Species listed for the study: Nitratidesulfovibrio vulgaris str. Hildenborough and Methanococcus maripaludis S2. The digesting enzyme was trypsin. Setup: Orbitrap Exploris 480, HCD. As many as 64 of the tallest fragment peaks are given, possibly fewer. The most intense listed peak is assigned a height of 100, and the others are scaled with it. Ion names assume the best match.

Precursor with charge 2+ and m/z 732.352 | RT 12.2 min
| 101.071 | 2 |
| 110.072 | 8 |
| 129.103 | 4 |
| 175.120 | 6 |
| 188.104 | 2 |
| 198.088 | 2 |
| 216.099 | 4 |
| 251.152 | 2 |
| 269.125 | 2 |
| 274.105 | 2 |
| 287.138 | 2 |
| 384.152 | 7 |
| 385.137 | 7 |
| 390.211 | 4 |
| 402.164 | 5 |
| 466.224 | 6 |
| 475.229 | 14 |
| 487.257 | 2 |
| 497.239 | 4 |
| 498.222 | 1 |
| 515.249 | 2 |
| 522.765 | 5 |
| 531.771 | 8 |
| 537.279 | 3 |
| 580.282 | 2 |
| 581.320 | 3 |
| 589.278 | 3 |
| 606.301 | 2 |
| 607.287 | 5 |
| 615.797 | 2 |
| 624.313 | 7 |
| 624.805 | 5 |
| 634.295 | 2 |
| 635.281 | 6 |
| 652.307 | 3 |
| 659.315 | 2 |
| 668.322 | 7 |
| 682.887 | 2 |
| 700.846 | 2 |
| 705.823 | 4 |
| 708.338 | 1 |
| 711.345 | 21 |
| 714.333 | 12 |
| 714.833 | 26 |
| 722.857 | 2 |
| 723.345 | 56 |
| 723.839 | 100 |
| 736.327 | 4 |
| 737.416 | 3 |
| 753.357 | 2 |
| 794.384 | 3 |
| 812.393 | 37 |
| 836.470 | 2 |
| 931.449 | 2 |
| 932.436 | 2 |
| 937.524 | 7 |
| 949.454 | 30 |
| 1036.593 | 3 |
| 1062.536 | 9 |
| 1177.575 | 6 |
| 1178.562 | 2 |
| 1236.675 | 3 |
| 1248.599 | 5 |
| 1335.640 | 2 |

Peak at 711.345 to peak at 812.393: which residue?
A difference of 101.048 is observed; it matches threonine (T), residue mass 101.048.

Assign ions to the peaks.
101.071: a1 | 110.072: immonium H | 175.120: y1 | 188.104: a2 | 198.088: b2-H2O | 216.099: b2 | 251.152: LH internal | 269.125: b3-H2O | 274.105: SAD internal | 287.138: b3 | 384.152: b4-H2O | 385.137: b4-NH3 | 390.211: y3 | 402.164: b4 | 466.224: y8-H2O^2 | 475.229: y8^2 | 487.257: a5 | 497.239: b5-H2O | 498.222: b5-NH3 | 515.249: b5 | 522.765: y9-H2O^2 | 531.771: y9^2 | 537.279: y4 | 580.282: y10-H2O^2 | 606.301: y5-H2O | 607.287: y5-NH3 | 615.797: y11-H2O^2 | 624.313: y5 | 624.805: y11^2 | 634.295: b6-H2O | 635.281: b6-NH3 | 652.307: b6 | 659.315: y12-H2O^2 | 668.322: y12^2 | 711.345: y6 | 723.345: p-H2O^2 | 723.839: p-NH3^2 | 736.327: b7-NH3 | 753.357: b7 | 794.384: y7-H2O | 812.393: y7 | 931.449: y8-H2O | 949.454: y8 | 1062.536: y9 | 1177.575: y10 | 1248.599: y11 | 1335.640: y12

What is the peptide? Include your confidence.
QSADLHTSSFSQR
Chance of being right: 99%

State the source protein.
Aminotransferase (Subgroup I) (MMP0096, Q6M122, Methanococcus maripaludis), residues 263 to 275.

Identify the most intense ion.
Ion: p-NH3^2. m/z: 723.839. Corresponds to the whole peptide after loss of ammonia.